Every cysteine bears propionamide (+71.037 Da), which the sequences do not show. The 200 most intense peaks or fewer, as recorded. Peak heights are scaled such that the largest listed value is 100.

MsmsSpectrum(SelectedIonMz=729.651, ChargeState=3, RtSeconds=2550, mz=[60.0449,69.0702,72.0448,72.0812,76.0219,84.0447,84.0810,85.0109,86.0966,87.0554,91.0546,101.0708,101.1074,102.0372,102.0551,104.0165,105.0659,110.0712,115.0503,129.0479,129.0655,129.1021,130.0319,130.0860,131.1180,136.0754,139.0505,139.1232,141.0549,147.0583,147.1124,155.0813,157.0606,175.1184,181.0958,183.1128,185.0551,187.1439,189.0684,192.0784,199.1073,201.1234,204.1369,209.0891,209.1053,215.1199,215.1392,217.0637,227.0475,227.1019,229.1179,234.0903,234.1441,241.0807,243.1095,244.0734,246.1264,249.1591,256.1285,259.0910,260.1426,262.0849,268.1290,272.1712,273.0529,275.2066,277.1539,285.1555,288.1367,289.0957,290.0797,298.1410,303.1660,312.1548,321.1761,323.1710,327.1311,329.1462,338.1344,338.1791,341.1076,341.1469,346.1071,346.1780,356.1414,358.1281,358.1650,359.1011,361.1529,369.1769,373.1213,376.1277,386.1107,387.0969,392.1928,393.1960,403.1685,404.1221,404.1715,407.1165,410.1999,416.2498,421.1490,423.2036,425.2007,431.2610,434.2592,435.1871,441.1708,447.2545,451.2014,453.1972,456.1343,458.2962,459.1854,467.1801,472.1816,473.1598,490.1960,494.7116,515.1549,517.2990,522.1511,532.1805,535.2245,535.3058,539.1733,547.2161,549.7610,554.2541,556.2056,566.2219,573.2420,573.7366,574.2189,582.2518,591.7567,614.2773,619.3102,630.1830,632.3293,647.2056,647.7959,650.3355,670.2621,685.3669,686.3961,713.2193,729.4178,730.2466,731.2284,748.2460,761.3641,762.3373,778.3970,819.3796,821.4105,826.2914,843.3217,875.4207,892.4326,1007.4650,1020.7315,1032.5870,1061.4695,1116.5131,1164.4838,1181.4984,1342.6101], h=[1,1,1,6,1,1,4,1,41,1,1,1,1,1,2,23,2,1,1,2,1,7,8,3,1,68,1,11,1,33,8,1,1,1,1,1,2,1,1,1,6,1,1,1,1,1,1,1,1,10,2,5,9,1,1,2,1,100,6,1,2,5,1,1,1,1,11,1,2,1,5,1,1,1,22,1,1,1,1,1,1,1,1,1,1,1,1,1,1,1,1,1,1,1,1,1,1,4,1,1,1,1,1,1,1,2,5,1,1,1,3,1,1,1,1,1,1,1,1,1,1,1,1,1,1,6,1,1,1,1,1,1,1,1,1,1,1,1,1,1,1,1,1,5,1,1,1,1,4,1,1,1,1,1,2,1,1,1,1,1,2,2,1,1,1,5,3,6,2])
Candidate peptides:
  SCVEEPEPEPEAAEGDGDKK - 90%
Molecular formula: C89H139N23O39S
Monoisotopic mass: 2185.9321 Da
Share of listed intensity explained: 11%
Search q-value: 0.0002
From protein: Hepatoma-derived growth factor (HDGF, P51858)
Position in protein: 107-126
Species: Homo sapiens
Neutral mass: 2185.931 Da
Order not fixed by the main ion series: S1-C2, E5-E7, P8-E9, P10-A12, A13-D16, G17-D18
Peaks accounted for: 60.0449 a1; 72.0812 Imm-V; 84.0447 Imm-E-H2O; 84.0810 Imm-K-NH3; 101.1074 Imm-K; 102.0551 Imm-E; 129.1021 y1-H2O; 130.0860 y1-NH3; 147.1124 y1; 234.0903 a2; 244.0734 b2-H2O; 262.0849 b2; 275.2066 y2; 361.1529 b3; 447.2545 y4; 472.1816 b4-H2O; 490.1960 b4; 549.7610 y11-H2O 2+; 614.2773 y12-H2O 2+; 819.3796 y8; 1116.5131 y11; 1342.6101 y13

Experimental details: The sample material stems from Homo sapiens. Conditions of this sample: strain: SH-SY5Y; material: cell lysate tryptic digest (pooled, untreated cells); treatment: none (unconverted control digest); dose: none. enzyme=trypsin. Spectra from Q Exactive.